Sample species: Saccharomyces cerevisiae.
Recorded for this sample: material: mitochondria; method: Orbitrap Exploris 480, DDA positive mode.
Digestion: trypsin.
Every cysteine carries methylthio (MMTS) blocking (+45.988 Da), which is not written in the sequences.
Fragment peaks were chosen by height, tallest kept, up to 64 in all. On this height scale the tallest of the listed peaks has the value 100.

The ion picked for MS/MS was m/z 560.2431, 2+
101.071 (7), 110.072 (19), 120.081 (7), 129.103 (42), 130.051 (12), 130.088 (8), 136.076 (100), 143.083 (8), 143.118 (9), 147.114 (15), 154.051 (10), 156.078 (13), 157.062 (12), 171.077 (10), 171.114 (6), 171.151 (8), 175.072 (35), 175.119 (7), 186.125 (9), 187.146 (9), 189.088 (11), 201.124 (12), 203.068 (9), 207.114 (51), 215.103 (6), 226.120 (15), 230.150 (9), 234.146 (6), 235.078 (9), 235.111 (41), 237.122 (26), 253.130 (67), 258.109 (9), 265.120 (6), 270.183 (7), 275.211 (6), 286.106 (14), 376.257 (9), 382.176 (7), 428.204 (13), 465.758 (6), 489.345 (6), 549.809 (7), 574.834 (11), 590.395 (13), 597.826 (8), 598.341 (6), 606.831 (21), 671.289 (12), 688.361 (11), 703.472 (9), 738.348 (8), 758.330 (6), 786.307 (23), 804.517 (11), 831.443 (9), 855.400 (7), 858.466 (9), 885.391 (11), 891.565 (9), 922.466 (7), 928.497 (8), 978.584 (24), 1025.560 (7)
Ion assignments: [(156.078, "y(1) +H"), (253.130, "y(2) +P"), (382.176, "y(3) +E"), (671.289, "y(6) +GTM"), (786.307, "y(7) +D"), (885.391, "y(8) +V"), (235.111, "b(2) +YA"), (207.114, "a(2)"), (110.072, "imm H"), (136.076, "imm Y")]
Interpretation: YAVDGTMEPH
How sure: secure
Alternatives: none
Elemental formula: C48H70N12O17S
Monoisotopic mass: 1118.4703 Da
Bonds covered: 6 of 9
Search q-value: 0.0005
From protein: Uncharacterized protein YGR266W (YGR266W, P53326)
Location: 129-138
Observed mass: 1118.472 Da
Cleavage: one end was not made by the enzyme
Stretches of unproven order: Y1-A2, G5-M7